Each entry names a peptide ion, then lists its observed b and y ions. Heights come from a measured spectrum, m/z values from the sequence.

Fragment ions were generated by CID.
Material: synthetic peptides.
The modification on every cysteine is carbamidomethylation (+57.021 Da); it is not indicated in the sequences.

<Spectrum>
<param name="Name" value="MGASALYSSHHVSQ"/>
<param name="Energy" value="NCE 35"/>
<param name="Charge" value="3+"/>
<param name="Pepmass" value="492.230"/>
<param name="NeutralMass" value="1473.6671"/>
<mz>147.08 189.07 234.11 260.11 304.15 333.18 347.14 347.67 391.18 418.18 470.24 472.71 503.23 529.26 531.26 564.78 571.76 607.29 608.29 621.29 643.81 664.81 672.32 694.32 694.33 781.35 781.36 868.39 944.42 1005.45 1057.51 1128.54 1142.50 1215.58</mz>
<rel_int>1 3 2 2 1 1 1 1 1 1 3 2 1 1 1 2 2 3 10 6 18 11 100 2 2 1 1 1 1 1 1 1 1 1</rel_int>
<annotation>"y1" "b2" "y2" "b3" "y5++" "y3" "b4" "y6++" "y7++" "b5" "y4" "y8++" "b10++" "y9++" "b6" "y10++" "b11++" "y5" "y11++" "b12++" "y12++" "b13++" "y13++" "b7" "y6" "b8" "y7" "b9" "y8" "b10" "y9" "y10" "b11" "y11"</annotation>
</Spectrum>

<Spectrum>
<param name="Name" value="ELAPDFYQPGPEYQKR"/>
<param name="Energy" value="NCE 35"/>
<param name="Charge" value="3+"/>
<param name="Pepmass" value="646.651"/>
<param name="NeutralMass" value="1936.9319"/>
<mz>216.14 243.13 297.67 303.21 314.17 362.19 410.72 411.22 431.27 439.23 487.76 526.25 551.79 594.34 633.32 673.32 706.85 764.36 812.89 820.43 836.38 848.41 877.45 882.42 904.95 964.44 974.51 1118.52</mz>
<rel_int>1 2 1 1 3 1 1 1 1 1 16 1 18 1 36 1 14 10 100 1 1 27 1 1 1 1 1 1</rel_int>
<annotation>"y3++" "b2" "y4++" "y2" "b3" "y5++" "y6++" "b4" "y3" "y7++" "y8++" "b5" "y9++" "y4" "y10++" "b6" "y11++" "y12++" "y13++" "y6" "b7" "y14++" "y7" "b15++" "y15++" "b8" "y8" "b10"</annotation>
</Spectrum>

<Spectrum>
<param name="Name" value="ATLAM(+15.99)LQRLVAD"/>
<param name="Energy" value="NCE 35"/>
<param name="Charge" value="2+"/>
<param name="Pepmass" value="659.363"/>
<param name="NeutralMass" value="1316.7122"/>
<mz>205.08 286.18 304.15 357.21 407.74 417.23 451.25 481.26 504.25 507.79 516.78 557.33 573.32 573.34 592.84 617.33 623.84 701.39 745.39 814.48 901.49 961.51 1014.58 1032.55 1113.64 1145.63 1184.68</mz>
<rel_int>2 1 2 1 1 2 14 1 1 43 1 100 6 6 59 2 1 2 3 1 8 1 15 1 12 1 1</rel_int>
<annotation>"y2" "b3" "y3" "b4" "y7++" "y4" "b8++" "y8++" "b5" "b9++" "y9++" "b10++" "y10++" "y5" "b11++" "b6" "y11++" "y6" "b7" "y7" "b8" "y8" "b9" "y9" "b10" "y10" "b11"</annotation>
</Spectrum>

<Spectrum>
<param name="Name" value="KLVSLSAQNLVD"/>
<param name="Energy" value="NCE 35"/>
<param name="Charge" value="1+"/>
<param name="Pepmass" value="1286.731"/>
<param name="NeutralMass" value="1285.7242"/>
<mz>428.29 460.24 541.37 628.40 659.34 699.44 746.37 827.50 859.45 941.54 946.48 1045.55 1054.63 1153.69 1158.64</mz>
<rel_int>1 1 3 6 1 7 1 9 1 9 2 1 46 100 2</rel_int>
<annotation>"b4" "y4" "b5" "b6" "y6" "b7" "y7" "b8" "y8" "b9" "y9" "y10" "b10" "b11" "y11"</annotation>
</Spectrum>

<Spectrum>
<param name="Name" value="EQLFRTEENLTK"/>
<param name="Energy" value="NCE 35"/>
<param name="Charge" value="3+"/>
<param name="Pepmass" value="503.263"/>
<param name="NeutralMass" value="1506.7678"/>
<mz>147.11 181.13 238.15 248.16 258.11 302.67 361.24 367.19 371.19 388.21 417.71 452.73 475.29 495.76 517.25 518.26 569.30 574.27 604.33 625.84 630.81 674.36 681.34 689.87 733.37 834.42 904.45</mz>
<rel_int>1 1 1 1 1 1 1 1 1 1 7 1 3 84 1 1 100 1 18 54 1 1 1 1 4 4 1</rel_int>
<annotation>"y1" "y3++" "y4++" "y2" "b2" "y5++" "y3" "y6++" "b3" "b6++" "y7++" "b7++" "y4" "y8++" "b8++" "b4" "y9++" "b9++" "y5" "y10++" "b10++" "b5" "b11++" "y11++" "y6" "y7" "b7"</annotation>
</Spectrum>

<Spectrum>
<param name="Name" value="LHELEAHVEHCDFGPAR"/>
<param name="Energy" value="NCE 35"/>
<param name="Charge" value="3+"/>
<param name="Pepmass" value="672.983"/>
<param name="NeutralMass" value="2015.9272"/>
<mz>246.16 251.15 274.15 331.67 343.21 347.18 380.19 400.23 411.68 415.71 465.25 480.21 493.28 529.77 547.30 594.27 598.30 622.32 662.33 662.80 693.36 698.31 735.83 762.84 809.36 819.38 822.36 830.42 883.90 886.40 921.92 929.48 952.43 959.42 1058.53 1088.46 1187.53 1195.59 1395.62</mz>
<rel_int>1 12 1 1 3 1 8 3 2 3 2 8 4 5 13 9 17 6 13 13 2 11 8 14 3 26 7 4 100 4 1 5 2 5 3 4 1 1 1</rel_int>
<annotation>"y2" "b2" "y5++" "y6++" "y3" "b6++" "b3" "y4" "y7++" "b7++" "b8++" "y8++" "b4" "b9++" "y5" "y10++" "b10++" "b5" "y6" "y11++" "b6" "y12++" "b12++" "y13++" "b13++" "y14++" "y7" "b7" "y15++" "b15++" "b16++" "b8" "y16++" "y8" "b9" "y9" "y10" "b10" "y12"</annotation>
</Spectrum>

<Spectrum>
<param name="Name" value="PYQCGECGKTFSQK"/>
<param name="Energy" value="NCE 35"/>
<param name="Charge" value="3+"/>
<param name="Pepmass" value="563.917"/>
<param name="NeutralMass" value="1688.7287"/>
<mz>255.14 261.12 275.17 305.66 362.20 369.71 389.18 398.22 509.27 540.72 542.76 549.21 591.24 606.23 610.32 651.28 664.77 715.31 735.28 738.41 772.32 795.44 796.85 895.31 952.33 955.47 1080.42 1084.51 1141.53 1181.47 1301.56 1328.54 1415.57 1429.62</mz>
<rel_int>1 17 2 1 4 1 14 3 6 1 5 8 2 2 16 40 2 100 10 2 6 7 95 3 2 5 2 1 2 1 1 1 1 1</rel_int>
<annotation>"y4++" "b2" "y2" "y5++" "y3" "y6++" "b3" "y7++" "y4" "b9++" "y9++" "b4" "b10++" "b5" "y5" "y11++" "b11++" "y12++" "b6" "y6" "b13++" "y7" "y13++" "b7" "b8" "y8" "b9" "y9" "y10" "b10" "y11" "b11" "b12" "y12"</annotation>
</Spectrum>

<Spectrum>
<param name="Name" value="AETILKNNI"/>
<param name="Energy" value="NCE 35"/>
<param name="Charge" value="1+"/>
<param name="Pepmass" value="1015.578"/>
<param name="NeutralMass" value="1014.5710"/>
<mz>302.13 360.19 415.22 488.28 528.30 601.37 656.40 714.45 770.44 815.50 884.48 944.54</mz>
<rel_int>8 5 24 76 50 78 22 16 100 56 96 4</rel_int>
<annotation>"b3" "y3" "b4" "y4" "b5" "y5" "b6" "y6" "b7" "y7" "b8" "y8"</annotation>
</Spectrum>

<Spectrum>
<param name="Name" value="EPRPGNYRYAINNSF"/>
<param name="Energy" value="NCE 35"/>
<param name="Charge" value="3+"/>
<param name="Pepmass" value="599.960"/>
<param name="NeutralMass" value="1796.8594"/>
<mz>227.10 253.12 269.14 326.16 367.16 383.20 480.26 481.20 485.75 492.75 537.28 567.28 574.28 631.30 651.32 659.34 659.81 665.33 708.34 716.36 773.38 816.90 828.39 970.49 984.49 1147.55</mz>
<rel_int>1 5 1 1 1 1 1 7 3 1 1 5 1 1 5 25 25 1 3 15 31 100 1 1 1 1</rel_int>
<annotation>"b2" "y2" "b5++" "b6++" "y3" "b3" "b4" "y4" "b8++" "y8++" "b5" "b9++" "y9++" "y10++" "b6" "b11++" "y11++" "y6" "y12++" "b12++" "b13++" "b14++" "y7" "b8" "y8" "y9"</annotation>
</Spectrum>